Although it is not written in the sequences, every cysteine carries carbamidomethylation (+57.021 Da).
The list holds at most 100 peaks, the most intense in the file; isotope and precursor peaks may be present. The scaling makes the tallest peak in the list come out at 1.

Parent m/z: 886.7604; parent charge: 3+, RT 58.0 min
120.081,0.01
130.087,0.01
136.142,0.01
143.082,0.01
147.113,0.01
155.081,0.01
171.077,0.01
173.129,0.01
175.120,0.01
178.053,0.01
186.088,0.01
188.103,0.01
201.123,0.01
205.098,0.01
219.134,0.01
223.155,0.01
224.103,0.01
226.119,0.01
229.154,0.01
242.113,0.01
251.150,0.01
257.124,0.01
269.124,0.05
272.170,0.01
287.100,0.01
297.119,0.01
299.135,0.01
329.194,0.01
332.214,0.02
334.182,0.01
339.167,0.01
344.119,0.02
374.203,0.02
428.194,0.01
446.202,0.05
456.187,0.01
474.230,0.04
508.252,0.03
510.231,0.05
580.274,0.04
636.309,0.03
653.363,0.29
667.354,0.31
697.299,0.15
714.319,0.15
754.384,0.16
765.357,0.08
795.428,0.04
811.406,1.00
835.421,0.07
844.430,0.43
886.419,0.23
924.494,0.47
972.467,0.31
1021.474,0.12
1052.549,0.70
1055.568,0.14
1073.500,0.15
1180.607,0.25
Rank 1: GFPGNP[Oxidation]GAP[Oxidation]GSPGPAGQQGAIGSP[Oxidation]GPAGPR
Estimated confidence: speculative
Other candidates: none found
Explained peaks: imm(F) (120.081), int. P[Oxidation]G-CO (143.082), int. PG (155.081), int. P[Oxidation]G (171.077), y1 (175.120), int. GQ (186.088), b2 (205.098), int. GPA (226.119), int. P[Oxidation]GA (242.113), int. QQ (257.124), int. PGN (269.124), y2 (272.170), int. GAP[Oxidation]G (299.135), y3 (329.194), y7++ (334.182), int. SPGP (339.167), b5-NH3 (456.187), int. PGPAGQ (508.252), int. PGNP[Oxidation]GA (510.231), y7 (667.354), b8-NH3 (697.299), b8 (714.319), y8 (754.384), y9 (811.406), y19-H2O++ (835.421), y19++ (844.430), y10 (924.494), y12 (1052.549), y13 (1180.607)

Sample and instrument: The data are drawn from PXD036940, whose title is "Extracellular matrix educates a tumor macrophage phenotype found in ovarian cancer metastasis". The sample under study is from Homo sapiens. The study asks whether the tumor extracellular matrix directly educates tumor-associated macrophage phenotypes in ovarian cancer omental metastasis. Patient metastatic tissues were decellularized, and their ECM composition was profiled by ECM-focused proteomics; these profiles were grouped into ECM composition groups and related to disease score and immune cell counts. Monocytes were then cultured on the decellularized tissues. Sample conditions: clinical group: ovarian cancer metastasis; extract: ECM enrichment, urea solubilization, trypsin digest. Peptides were produced with trypsin as the protease. Mass spectrometer used: Q Exactive.